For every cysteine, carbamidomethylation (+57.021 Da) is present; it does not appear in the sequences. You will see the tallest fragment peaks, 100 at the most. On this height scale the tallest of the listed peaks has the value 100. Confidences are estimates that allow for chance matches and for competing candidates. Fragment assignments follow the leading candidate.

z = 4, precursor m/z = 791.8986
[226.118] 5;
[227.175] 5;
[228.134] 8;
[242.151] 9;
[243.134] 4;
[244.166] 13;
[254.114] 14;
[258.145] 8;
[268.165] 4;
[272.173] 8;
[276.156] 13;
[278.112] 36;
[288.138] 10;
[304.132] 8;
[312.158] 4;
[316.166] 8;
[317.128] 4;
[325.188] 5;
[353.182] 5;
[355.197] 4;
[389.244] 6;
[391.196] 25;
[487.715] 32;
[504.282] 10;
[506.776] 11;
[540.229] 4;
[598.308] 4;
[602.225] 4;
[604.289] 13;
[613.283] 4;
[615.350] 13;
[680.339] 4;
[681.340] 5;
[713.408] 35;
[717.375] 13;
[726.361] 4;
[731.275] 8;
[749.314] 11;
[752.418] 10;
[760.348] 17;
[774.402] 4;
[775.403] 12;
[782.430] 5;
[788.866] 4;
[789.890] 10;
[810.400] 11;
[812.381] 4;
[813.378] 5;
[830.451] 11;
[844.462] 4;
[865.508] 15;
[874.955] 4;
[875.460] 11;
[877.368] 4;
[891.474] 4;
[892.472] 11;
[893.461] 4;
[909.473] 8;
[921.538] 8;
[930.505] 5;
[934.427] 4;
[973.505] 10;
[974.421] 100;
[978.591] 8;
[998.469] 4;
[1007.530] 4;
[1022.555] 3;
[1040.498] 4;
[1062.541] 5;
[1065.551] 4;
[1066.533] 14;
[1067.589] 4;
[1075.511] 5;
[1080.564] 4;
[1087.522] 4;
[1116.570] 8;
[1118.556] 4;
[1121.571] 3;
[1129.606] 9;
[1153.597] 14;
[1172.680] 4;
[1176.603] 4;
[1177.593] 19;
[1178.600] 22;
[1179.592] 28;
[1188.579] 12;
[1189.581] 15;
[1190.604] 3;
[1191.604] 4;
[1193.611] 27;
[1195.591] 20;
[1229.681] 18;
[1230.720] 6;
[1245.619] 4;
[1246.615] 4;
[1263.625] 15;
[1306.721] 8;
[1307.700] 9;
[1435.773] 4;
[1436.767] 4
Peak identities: y2 +PK = 244.166; y6 = 749.314; y7 +Q = 877.368; y8 +P = 974.421; y8^2+ = 487.715; y9 +L = 1087.522; y10 +T = 1188.579; b2 +YN = 278.112; b3 +I = 391.196; b4 +L = 504.282; b9 = 1116.570; b10 +F = 1263.625; b13^2+ +PFA = 789.890; b15^2+ +LG = 874.955; y3-18 = 355.197; y16-18^2+ = 893.461; b10-18 = 1245.619; b10-17 = 1246.615; internal ALG = 242.151; internal PFA = 316.166; internal PQTCD = 602.225; internal PEKEE = 613.283; internal PEKEEF = 760.348; b15^2+ 13C = 875.460; y10 13C = 1189.581
Assignment: YNILPEKEEFPFALGVQTLPQTCDEPK isolated at M+1 0.90
Mods: only the fixed ones; Calculated mass: 3162.5584 Da; Intensity explained: 37%; Bonds covered: 13 of 26; Protein's organism: Homo sapiens

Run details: Biological source: Homo sapiens. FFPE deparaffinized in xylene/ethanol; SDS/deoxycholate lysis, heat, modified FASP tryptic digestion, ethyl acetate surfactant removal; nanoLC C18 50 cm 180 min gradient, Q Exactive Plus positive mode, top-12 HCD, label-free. Sample conditions: material: colon mucosal biopsy (sigmoid colon); clinical group: healthy; treatment: snap frozen; time: 0 min before stabilization; method: label-free nanoLC-MS/MS, Q Exactive Plus, positive HCD. Proteins were proteolysed with trypsin. MS/MS fragmentation: HCD.